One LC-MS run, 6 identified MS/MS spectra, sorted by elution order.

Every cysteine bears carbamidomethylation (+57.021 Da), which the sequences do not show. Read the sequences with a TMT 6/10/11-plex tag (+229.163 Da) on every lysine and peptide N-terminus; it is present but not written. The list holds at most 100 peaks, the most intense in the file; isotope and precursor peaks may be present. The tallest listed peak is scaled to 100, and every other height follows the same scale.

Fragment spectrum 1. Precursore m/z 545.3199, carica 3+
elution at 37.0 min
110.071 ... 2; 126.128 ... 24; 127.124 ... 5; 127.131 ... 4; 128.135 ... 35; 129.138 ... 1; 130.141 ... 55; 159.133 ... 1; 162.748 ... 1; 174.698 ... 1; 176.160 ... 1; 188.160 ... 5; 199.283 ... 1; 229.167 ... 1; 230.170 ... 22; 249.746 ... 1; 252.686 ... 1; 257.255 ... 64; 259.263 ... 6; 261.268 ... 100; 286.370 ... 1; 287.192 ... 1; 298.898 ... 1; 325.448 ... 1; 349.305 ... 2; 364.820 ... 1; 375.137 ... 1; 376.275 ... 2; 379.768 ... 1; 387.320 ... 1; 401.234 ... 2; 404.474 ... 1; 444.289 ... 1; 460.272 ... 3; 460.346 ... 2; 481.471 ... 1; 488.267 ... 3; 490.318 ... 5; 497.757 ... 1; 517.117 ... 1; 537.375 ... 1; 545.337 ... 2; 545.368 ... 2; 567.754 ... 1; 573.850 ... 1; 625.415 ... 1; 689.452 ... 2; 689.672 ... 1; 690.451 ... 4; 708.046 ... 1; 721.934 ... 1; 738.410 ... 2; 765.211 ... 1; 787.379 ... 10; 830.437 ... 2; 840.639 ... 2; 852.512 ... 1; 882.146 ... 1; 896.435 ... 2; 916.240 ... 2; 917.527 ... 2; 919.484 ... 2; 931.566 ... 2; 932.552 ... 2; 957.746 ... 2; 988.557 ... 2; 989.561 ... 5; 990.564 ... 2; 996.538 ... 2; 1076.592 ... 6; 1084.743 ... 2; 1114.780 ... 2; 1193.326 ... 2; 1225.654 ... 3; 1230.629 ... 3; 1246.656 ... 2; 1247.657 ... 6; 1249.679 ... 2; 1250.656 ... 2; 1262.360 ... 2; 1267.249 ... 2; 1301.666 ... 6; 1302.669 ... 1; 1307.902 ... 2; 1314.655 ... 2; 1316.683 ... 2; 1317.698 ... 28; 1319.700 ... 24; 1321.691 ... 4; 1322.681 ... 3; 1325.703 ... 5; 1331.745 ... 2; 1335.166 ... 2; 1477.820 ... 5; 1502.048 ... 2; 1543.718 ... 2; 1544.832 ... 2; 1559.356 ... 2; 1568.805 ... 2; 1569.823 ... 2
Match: GNSPSDKGGK 90%
Precursor mass error: -1.5 ppm
Share of listed intensity explained: 31%
Bond coverage: 6 of 9
Protein's organism: Mytilus galloprovincialis
Measured neutral mass: 1632.938 Da
Fragment matches: 376.275 y1+; 490.318 y3+; 573.850 y7++; 287.192 b1+; 401.234 b2+; 488.267 b3+; 787.379 b6+; 460.272 a3+; 230.170 tag ion; 126.128 reporter ion; 127.124 reporter ion; 127.131 reporter ion; 128.135 reporter ion; 129.138 reporter ion; 130.141 reporter ion

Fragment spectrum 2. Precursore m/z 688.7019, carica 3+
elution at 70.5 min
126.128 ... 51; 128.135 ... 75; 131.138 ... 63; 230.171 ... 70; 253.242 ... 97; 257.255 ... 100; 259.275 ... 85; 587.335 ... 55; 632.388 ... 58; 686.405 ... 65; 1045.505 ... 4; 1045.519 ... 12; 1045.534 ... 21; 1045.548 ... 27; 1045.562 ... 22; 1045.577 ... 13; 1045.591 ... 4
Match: QTQVSGTNMQQAANK 90%
Precursor mass error: +0.2 ppm
Share of listed intensity explained: 57%
Bond coverage: 4 of 14
Protein's organism: Mytilus galloprovincialis
Measured neutral mass: 2063.084 Da
Fragment matches: 632.388 y4+; 587.335 b3+; 686.405 b4+; 1045.548 b8+; 230.171 tag ion; 126.128 reporter ion; 128.135 reporter ion; 131.138 reporter ion

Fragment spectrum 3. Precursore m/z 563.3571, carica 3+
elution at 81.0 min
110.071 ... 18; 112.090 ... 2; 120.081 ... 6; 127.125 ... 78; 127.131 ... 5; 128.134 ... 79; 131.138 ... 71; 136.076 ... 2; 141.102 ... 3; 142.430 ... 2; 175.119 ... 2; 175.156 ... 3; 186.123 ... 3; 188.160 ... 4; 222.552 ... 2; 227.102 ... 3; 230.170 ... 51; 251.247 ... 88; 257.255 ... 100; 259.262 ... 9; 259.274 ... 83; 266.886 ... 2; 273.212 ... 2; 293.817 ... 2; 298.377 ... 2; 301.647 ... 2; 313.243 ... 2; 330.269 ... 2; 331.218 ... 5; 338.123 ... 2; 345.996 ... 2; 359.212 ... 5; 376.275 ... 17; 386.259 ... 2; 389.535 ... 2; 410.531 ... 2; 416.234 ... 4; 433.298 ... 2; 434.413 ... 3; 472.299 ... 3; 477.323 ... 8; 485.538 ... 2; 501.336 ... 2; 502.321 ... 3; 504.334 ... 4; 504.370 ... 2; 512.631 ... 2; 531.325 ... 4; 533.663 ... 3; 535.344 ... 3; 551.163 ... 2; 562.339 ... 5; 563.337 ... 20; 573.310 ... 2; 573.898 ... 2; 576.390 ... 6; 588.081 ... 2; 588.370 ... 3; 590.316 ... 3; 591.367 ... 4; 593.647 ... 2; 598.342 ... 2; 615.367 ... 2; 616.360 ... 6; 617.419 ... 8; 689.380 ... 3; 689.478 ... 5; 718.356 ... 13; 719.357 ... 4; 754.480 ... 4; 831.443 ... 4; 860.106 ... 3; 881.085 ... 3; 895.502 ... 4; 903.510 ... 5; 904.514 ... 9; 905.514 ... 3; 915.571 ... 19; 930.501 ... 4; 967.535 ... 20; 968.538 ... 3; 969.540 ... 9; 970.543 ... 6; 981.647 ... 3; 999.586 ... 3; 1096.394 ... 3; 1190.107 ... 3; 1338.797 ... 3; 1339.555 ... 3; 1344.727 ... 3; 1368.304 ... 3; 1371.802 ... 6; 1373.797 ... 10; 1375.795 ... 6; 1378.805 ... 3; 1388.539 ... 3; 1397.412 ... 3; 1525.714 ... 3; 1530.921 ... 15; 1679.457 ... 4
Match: EGKPEIVTK 90%
Precursor mass error: +0.4 ppm
Share of listed intensity explained: 37%
Bond coverage: 7 of 8
Protein's organism: Mytilus galloprovincialis
Measured neutral mass: 1687.049 Da
Fragment matches: 376.275 y1+; 477.323 y2+; 576.390 y3+; 689.478 y4+; 915.571 y6+; 359.212 b1+; 416.234 b2+; 999.586 b5+; 331.218 a1+; 230.170 tag ion; 127.125 reporter ion; 127.131 reporter ion; 128.134 reporter ion; 131.138 reporter ion

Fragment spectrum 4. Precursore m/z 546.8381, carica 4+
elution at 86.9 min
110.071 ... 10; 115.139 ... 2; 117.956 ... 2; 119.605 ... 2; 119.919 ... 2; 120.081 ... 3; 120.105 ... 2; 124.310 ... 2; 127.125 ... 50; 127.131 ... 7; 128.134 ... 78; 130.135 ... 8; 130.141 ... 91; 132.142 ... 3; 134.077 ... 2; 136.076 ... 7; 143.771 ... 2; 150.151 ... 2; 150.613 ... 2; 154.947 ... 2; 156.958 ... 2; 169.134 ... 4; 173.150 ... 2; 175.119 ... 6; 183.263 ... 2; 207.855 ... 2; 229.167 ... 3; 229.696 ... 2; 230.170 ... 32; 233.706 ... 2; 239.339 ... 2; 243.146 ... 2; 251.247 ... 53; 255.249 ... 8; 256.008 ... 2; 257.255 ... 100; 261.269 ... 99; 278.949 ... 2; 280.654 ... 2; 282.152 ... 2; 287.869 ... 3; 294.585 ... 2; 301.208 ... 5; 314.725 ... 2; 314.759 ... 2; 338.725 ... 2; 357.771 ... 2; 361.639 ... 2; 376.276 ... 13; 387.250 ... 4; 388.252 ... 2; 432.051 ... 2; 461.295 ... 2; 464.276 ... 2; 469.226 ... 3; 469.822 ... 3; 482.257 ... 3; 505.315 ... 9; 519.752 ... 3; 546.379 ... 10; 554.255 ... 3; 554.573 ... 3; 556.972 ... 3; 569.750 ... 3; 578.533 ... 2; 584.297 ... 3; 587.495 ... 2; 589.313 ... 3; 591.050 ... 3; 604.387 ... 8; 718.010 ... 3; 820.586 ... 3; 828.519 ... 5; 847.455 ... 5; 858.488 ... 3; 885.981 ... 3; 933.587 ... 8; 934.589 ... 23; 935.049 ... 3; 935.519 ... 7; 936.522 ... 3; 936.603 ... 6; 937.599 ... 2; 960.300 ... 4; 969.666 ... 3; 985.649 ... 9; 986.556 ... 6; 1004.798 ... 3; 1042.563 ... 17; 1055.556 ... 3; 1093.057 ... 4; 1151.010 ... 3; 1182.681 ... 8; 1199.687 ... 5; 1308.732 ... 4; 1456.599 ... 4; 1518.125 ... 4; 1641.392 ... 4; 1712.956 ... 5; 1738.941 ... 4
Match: AKDIVPVQDRVEK 90%
Precursor mass error: -0.6 ppm
Share of listed intensity explained: 37%
Bond coverage: 6 of 12
Protein's organism: Mytilus galloprovincialis
Measured neutral mass: 2183.323 Da
Fragment matches: 376.276 y1+; 505.315 y2+; 604.387 y3+; 1199.687 y8+; 301.208 b1+; 387.250 b3++; 985.649 b5+; 858.488 y5-NH3+; 986.556 y6-NH3+; 230.170 tag ion; 127.125 reporter ion; 127.131 reporter ion; 128.134 reporter ion; 130.135 reporter ion; 130.141 reporter ion

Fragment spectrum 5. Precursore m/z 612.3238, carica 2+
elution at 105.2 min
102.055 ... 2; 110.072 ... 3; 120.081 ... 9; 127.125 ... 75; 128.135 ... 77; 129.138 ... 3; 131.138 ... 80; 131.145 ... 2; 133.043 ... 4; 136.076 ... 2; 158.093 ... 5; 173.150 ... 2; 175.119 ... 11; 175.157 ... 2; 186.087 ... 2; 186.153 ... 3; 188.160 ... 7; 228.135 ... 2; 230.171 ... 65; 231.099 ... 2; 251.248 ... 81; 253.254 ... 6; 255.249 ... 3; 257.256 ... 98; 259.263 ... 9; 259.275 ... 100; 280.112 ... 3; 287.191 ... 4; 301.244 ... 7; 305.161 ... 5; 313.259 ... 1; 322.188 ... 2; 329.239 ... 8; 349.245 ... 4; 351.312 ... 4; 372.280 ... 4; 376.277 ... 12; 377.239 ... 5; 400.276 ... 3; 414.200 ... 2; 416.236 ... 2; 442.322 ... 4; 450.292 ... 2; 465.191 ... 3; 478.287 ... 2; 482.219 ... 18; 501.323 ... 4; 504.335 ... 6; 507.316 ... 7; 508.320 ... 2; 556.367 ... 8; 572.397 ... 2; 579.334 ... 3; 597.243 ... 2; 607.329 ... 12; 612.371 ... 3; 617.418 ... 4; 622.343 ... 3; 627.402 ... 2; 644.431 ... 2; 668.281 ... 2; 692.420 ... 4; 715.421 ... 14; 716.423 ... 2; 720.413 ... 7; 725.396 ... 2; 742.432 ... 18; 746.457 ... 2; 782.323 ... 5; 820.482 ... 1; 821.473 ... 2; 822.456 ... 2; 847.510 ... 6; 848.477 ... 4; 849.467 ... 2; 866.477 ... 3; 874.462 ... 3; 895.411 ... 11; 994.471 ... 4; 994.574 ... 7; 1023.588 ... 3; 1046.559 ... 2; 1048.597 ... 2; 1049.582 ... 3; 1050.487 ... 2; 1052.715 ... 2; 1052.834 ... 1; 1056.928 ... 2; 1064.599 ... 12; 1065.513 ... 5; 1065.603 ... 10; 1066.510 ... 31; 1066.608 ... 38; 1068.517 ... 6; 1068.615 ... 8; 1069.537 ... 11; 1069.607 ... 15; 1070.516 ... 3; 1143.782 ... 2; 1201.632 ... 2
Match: VLNADCFR 99%
Precursor mass error: -0.1 ppm
Share of listed intensity explained: 40%
Bond coverage: 7 of 7
Protein's organism: Mytilus galloprovincialis
Measured neutral mass: 1222.633 Da
Fragment matches: 175.119 y1+; 322.188 y2+; 482.219 y3+; 597.243 y4+; 668.281 y5+; 782.323 y6+; 895.411 y7+; 329.239 b1+; 442.322 b2+; 556.367 b3+; 627.402 b4+; 742.432 b5+; 158.093 y1-NH3+; 305.161 y2-NH3+; 465.191 y3-NH3+; 301.244 a1+; 120.081 Imm-F; 133.043 Imm-C(cam); 230.171 tag ion; 127.125 reporter ion; 128.135 reporter ion; 129.138 reporter ion; 131.138 reporter ion; 131.145 reporter ion

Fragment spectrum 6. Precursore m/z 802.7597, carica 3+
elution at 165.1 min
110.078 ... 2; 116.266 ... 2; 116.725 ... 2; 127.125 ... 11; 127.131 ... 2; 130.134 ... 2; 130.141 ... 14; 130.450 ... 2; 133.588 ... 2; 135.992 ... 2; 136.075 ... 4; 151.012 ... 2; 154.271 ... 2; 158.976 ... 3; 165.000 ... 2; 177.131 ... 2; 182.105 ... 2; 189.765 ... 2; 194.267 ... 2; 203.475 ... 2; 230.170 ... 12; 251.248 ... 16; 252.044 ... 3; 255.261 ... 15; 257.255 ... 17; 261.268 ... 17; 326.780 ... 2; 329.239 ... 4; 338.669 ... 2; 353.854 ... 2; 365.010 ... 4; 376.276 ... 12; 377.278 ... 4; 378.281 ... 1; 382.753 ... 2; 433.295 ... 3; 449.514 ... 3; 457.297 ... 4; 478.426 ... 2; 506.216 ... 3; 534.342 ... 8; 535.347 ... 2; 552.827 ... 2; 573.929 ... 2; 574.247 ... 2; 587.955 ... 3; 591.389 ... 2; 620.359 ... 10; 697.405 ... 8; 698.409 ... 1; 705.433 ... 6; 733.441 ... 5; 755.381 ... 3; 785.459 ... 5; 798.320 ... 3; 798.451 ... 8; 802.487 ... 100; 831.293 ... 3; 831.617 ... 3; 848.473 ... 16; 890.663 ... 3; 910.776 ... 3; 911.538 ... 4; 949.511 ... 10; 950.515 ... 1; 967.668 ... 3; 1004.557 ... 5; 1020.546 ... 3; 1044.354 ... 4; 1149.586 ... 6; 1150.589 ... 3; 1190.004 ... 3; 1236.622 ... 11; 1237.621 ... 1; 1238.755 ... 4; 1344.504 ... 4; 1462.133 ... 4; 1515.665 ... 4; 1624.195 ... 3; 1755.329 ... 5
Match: VQYLDTAESMQLTYTGK 99%
Precursor mass error: +0.8 ppm
Share of listed intensity explained: 36%
Bond coverage: 15 of 16
Measured neutral mass: 2405.257 Da
Fragment matches: 376.276 y1+; 433.295 y2+; 534.342 y3+; 697.405 y4+; 798.451 y5+; 911.538 y6+; 329.239 b1+; 457.297 b2+; 620.359 b3+; 733.441 b4+; 848.473 b5+; 949.511 b6+; 1020.546 b7+; 1149.586 b8+; 1236.622 b9+; 136.075 Imm-Y; 230.170 tag ion; 127.125 reporter ion; 127.131 reporter ion; 130.134 reporter ion; 130.141 reporter ion; 377.278 y1+ M+1; 378.281 y1+ M+2; 535.347 y3+ M+1; 698.409 y4+ M+1; 950.515 b6+ M+1; 1150.589 b8+ M+1; 1237.621 b9+ M+1

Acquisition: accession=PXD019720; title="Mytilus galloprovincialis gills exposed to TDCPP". The biological source of the sample is Mytilus galloprovincialis. Recorded for this sample: run type: fraction series; material: gills; mixed conditions: control, solvent control (acetone) and TDCPP 10 µg/L at 7 and 28 days; extract: high pH reversed-phase peptide fraction; fraction: fraction 5. Proteins were cut into peptides with trypsin. Mass spectrometer used: LTQ Orbitrap Elite.